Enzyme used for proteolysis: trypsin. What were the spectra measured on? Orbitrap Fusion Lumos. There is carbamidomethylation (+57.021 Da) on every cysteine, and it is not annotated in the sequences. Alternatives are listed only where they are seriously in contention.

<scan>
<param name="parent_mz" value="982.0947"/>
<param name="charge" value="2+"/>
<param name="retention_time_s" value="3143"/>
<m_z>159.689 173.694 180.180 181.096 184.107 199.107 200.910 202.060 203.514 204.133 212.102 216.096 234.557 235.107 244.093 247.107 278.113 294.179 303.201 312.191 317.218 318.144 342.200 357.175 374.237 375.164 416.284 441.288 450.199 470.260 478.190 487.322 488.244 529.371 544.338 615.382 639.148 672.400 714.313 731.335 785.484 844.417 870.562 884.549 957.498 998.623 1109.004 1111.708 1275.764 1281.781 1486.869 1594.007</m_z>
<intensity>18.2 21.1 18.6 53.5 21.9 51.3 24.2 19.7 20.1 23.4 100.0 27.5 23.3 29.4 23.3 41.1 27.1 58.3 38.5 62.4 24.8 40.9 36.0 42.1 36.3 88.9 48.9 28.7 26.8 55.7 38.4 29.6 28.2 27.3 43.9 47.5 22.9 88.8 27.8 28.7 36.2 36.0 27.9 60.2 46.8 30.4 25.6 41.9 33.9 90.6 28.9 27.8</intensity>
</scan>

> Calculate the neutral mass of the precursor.
1962.175 Da, i.e. (m/z − 1.00728) × 2.

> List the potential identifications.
{"GTIPTLVGAGLVVIGAGLGLGK": "secure"}

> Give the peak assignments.
1281.781: y15, 672.400: y8, 312.191: internal TIP, 884.549: y10, 294.179: internal TIP-18, 470.260: b5, 615.382: y7, 544.338: y6, 374.237: y4, 785.484: y9, 487.322: y5, 317.218: y3, 204.133: y2

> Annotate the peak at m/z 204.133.
The peak at m/z 204.133 belongs to y2, i.e. the last 2 residues (GK), charge 1+.

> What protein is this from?
ATP synthase subunit c (atpE, A5FL31), residues 2 to 23.